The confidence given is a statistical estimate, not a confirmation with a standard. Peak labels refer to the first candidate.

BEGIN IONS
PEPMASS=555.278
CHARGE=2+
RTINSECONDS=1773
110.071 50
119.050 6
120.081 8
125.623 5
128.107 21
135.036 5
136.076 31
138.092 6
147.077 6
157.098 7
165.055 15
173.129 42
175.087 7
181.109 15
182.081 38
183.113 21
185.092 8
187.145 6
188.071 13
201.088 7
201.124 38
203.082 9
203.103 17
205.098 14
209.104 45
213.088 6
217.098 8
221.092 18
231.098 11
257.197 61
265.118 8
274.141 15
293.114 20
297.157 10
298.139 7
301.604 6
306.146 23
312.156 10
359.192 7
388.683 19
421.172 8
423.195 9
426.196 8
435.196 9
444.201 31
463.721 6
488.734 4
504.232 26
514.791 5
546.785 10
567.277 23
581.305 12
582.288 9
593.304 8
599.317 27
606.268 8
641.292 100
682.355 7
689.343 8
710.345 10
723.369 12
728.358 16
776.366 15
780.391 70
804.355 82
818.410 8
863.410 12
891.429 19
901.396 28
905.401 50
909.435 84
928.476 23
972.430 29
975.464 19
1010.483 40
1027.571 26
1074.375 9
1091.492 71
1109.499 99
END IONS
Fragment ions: imm. Y 136.076, a2 173.129, y1 182.081, b2-H2O 183.113, b2 201.124, y2-H2O 293.114, b3-H2O 312.156, y3-H2O 421.172, b5-H2O 426.196, y4 567.277, y6 723.369, y7 780.391, y8-H2O 891.429, y8 909.435, b9 928.476, y9 1010.483
Possible sequences:
1. VTEGGVKQEY (prob. 0.99)
Mods: none
Formula: C48H76N12O18
Intensity explained: 29%
Backbone bonds with an ion: 6 of 9
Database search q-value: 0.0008
Species: Homo sapiens
Precursor neutral mass: 1108.541 Da
Further peaks fit a co-eluting peptide: HATGHHYTW [z=2] - y1 205.098, b2 209.104, y2 306.146, b5 504.232, y4 606.268, b6 641.292, b7 804.355, y7 901.396, b8 905.401, y8 972.430

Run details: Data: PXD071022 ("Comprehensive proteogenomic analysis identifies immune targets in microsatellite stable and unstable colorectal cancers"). The sample under study is from Homo sapiens. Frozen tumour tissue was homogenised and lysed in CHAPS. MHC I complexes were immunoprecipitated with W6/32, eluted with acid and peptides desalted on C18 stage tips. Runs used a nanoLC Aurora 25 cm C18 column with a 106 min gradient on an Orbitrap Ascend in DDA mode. Which protease was used? None; the peptides were measured undigested. Acquisition was done on Orbitrap Ascend.